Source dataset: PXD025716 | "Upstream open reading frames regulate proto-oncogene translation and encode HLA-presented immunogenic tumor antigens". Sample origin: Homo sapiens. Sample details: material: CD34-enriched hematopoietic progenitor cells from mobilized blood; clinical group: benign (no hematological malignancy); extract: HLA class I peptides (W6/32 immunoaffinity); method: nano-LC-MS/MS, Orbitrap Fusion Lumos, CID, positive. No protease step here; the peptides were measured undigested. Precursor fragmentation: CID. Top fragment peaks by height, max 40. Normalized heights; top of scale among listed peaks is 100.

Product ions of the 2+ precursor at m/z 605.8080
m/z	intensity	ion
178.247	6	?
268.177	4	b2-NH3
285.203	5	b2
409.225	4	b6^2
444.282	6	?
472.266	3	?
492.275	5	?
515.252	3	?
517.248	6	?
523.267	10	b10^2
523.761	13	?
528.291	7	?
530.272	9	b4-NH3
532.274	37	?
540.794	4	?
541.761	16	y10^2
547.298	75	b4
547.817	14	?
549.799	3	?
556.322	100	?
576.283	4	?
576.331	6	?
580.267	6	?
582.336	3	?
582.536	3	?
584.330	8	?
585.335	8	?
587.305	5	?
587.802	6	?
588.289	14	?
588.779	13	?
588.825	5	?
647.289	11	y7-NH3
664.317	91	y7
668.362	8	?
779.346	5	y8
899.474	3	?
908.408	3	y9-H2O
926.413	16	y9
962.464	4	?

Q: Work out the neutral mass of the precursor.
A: The calculation (m/z − 1.00728) × 2 returns 1209.601 Da.

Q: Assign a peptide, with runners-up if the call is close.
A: KRFDNRGGGGF
Conf.: 0.99
Also possible: -

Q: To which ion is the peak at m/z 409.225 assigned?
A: m/z 409.225: b6^2, the first 6 residues (KRFDNR), charge 2+.

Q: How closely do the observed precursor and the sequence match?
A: Referenced to the computed m/z of 605.8074, the error is +0.9 ppm.

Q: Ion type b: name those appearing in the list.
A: b2, b4, b6 and b10.

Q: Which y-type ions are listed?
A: y7, y8, y9 and y10.